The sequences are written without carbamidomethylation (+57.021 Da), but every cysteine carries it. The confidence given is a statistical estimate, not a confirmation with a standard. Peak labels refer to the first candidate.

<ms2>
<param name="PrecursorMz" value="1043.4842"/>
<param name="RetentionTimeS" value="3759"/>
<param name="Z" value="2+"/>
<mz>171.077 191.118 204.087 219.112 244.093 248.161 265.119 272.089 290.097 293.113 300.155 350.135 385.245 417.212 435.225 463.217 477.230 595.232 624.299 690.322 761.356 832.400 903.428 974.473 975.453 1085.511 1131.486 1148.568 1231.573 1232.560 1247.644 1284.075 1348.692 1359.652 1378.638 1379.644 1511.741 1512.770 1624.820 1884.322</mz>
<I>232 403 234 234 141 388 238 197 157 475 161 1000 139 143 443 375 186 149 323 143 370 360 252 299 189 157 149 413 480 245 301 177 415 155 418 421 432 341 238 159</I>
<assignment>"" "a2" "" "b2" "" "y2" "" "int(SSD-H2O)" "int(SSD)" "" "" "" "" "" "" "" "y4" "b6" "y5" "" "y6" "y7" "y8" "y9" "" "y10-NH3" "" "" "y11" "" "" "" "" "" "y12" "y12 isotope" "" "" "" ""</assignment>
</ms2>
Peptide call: AFSSDSLFEQAAAHFNDTK 99%
Elemental formula: C92H132N24O32
Calculated mass: 2084.9439 Da
Precursor error: +4.7 ppm
Explained intensity: 41%
Bond coverage: 11 of 18
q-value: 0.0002
Probably mixed in: YEGILYTVDTNDSTIALAK/2 at m/z 1044.03, with 293.113 is b2; 350.135 is b3; 463.217 is b4; 1247.644 is y12; 1348.692 is y13

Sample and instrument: The peptides result from digestion with trypsin. Which fragmentation method? HCD.